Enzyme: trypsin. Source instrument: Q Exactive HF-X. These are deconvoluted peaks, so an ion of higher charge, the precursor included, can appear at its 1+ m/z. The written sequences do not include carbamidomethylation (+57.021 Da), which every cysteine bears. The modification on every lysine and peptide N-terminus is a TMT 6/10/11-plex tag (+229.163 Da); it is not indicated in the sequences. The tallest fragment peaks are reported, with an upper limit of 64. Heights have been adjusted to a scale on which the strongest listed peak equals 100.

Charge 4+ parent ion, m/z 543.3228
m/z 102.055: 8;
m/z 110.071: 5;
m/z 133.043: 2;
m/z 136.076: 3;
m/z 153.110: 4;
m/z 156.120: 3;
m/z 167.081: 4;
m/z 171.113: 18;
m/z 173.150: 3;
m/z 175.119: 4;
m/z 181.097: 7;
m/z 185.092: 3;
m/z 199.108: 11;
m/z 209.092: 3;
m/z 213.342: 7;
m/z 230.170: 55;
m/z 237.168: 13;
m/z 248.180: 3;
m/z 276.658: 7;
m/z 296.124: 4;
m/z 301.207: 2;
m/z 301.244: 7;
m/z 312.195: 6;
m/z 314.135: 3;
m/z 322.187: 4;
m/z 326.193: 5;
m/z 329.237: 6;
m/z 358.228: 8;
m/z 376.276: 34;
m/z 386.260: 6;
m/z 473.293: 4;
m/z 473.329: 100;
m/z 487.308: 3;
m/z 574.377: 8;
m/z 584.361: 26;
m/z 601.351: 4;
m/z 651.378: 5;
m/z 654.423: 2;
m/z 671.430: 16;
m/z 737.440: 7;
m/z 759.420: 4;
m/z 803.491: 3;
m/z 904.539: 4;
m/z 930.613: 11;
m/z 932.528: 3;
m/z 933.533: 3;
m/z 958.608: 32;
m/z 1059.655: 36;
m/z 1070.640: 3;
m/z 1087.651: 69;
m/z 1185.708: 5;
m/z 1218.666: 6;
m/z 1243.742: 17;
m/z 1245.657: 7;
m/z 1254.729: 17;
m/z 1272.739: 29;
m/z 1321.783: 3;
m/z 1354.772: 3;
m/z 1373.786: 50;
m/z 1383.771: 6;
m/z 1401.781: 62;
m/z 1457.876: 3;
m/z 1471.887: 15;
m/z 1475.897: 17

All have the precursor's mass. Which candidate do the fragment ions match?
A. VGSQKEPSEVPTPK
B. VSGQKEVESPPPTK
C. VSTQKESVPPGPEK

Answer: A
A count of matched b and y ions gives 11 for A, 8 for B and 2 for C.

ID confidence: 0.99
Matched peaks:
- y1, 376.276
- y2, 473.329
- y2++, 237.168
- y3, 574.377
- y4, 671.430
- b1, 329.237
- b2, 386.260
- b3, 473.293
- b4, 601.351
- b5, 958.608
- b6, 1087.651
- a1, 301.244
- a5, 930.613
- a6, 1059.655
- internal EPS-H2O, 296.124
- internal EPS, 314.135
- internal KEP, 584.361
- imm E, 102.055
- cleaved tag, 230.170